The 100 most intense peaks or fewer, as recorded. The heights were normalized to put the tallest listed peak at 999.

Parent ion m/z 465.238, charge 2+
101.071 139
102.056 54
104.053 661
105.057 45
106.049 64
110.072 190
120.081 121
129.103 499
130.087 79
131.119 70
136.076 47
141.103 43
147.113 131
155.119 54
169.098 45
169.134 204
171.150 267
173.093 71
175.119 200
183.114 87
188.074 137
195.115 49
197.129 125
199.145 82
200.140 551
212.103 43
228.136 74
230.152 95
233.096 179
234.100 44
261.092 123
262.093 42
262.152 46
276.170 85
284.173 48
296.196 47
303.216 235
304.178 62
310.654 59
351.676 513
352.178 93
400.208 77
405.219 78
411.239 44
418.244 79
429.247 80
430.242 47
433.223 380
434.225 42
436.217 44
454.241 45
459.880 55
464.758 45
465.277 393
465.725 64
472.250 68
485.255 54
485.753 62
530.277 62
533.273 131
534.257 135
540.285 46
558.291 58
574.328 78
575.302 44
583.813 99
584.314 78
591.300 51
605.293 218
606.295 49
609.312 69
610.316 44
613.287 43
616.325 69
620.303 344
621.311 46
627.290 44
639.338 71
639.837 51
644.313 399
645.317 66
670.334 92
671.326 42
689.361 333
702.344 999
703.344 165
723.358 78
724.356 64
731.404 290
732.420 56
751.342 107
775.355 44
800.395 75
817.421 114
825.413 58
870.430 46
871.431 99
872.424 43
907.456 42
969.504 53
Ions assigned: 175.119 [y1] | 276.170 [y2] | 405.219 [y3] | 534.257 [y4] | 605.293 [y5] | 702.344 [y6] | 351.676 [y6²⁺] | 228.136 [b2] | 200.140 [a2] | 102.056 [imm(E)] | 352.178 [y6²⁺+i] | 606.295 [y5+i] | 703.344 [y6+i]
Best candidate: NLPAEETR (confidence 0.90)
Modified residues: none | Calculated mass: 928.4614 Da | Cleavages seen: 6 of 7 | Protein: Formate dehydrogenase, beta subunit, putative (DVU_0588, Q72EJ0) | Species: Nitratidesulfovibrio vulgaris | Measured neutral mass: 928.461 Da | Residues whose order the peaks leave open: N1-L2
Looks chimeric with: RFEPNMSDDKR [z=3] - 303.216 [y2] | 304.178 [b2] | 418.244 [y3] | 433.223 [b3] | 530.277 [b4] | 533.273 [y4] | 620.303 [y5] | 751.342 [y6]

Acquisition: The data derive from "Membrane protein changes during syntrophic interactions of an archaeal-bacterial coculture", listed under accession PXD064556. The study's record names Nitratidesulfovibrio vulgaris str. Hildenborough and Methanococcus maripaludis S2. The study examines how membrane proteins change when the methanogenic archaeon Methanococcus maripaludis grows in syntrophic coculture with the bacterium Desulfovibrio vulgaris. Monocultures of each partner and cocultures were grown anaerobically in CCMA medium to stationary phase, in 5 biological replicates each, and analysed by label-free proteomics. Recorded for this sample: material: whole cells; medium: CCMA medium, anaerobic, 37 °C; time: stationary phase. Protease for the digest: trypsin. Mass spectrometer Orbitrap Exploris 480, fragmentation HCD.